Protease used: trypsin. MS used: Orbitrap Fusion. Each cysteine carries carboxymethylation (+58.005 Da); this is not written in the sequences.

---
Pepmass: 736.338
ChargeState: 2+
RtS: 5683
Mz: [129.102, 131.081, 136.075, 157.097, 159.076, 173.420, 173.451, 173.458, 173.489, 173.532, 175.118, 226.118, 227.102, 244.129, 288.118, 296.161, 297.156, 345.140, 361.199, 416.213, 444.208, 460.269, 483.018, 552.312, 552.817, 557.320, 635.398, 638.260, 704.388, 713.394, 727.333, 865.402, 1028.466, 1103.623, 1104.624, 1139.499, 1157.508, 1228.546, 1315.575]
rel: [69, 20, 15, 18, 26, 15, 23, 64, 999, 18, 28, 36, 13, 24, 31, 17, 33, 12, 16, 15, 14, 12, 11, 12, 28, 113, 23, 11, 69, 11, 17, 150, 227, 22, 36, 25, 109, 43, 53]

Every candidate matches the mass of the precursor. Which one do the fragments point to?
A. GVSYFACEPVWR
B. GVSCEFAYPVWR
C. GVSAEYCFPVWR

Chosen: C (GVSAEYCFPVWR). b and y ions with a match: 8 for A, 8 for B and 13 for C.

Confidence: 0.99
Peaks accounted for: y1 175.118 | y2 361.199 | y3 460.269 | y4 557.320 | y5 704.388 | y6 865.402 | y7 1028.466 | y8 1157.508 | y9 1228.546 | y10 1315.575 | b2 157.097 | b3 244.129 | b5 444.208 | y8-H2O 1139.499 | b3-H2O 226.118 | b4-H2O 297.156 | a2 129.102 | a5 416.213 | parent-H2O(2+) 727.333 | int SA-CO 131.081 | int SA 159.076 | int SAE 288.118 | imm Y 136.075